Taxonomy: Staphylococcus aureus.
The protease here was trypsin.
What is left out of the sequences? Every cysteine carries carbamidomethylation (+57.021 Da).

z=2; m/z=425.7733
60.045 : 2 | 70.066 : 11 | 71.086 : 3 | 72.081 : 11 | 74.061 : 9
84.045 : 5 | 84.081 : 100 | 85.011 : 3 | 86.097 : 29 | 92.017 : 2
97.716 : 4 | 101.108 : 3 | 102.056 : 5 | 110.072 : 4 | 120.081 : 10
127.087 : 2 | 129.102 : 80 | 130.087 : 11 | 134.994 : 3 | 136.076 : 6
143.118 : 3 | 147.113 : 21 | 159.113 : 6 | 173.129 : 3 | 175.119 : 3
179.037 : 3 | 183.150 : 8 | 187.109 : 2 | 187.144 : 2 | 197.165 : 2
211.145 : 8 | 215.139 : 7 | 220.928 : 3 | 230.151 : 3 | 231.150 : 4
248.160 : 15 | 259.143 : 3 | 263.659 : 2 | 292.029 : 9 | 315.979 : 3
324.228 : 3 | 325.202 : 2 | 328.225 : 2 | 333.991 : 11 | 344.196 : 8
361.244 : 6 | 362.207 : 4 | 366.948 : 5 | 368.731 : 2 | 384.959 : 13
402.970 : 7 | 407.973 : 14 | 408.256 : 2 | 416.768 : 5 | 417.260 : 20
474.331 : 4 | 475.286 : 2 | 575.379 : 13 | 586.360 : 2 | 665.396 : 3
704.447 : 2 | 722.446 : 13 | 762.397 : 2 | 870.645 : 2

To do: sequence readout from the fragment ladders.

Neutral mass 849.532 Da (precursor m/z 425.7733, 2+).

y ladder as read from the C-terminus, with water plus a proton (19.018) as the base:
y1 147.113: +128.095 = K
y2 248.160: +101.047 = T
y3 361.244: +113.084 = L/I
y4 474.331: +113.087 = L/I
y5 575.379: +101.048 = T
y6 722.446: +147.067 = F
What remains between the final y ion and the whole peptide (MH+)? 128.09 = K

The match is the peptide KFTLLTK. Its calculated mass is 849.532 Da. The masses do not tell L from I, so that choice is not read from the ladders.

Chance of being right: 99%
Explained peaks:
imm(T): 74.061
imm(K-NH3): 84.081
imm(L/I): 86.097
a1: 101.108
imm(F): 120.081
y1-H2O: 129.102
y1-NH3: 130.087
y1: 147.113
y2-H2O: 230.151
y2: 248.160
b2-NH3: 259.143
int(TLL): 328.225
int(FTL-H2O): 344.196
y3: 361.244
int(FTL): 362.207
precursor-H2O 2+: 416.768
precursor-NH3 2+: 417.260
y4: 474.331
y5: 575.379
b5-NH3: 586.360
b6: 704.447
y6: 722.446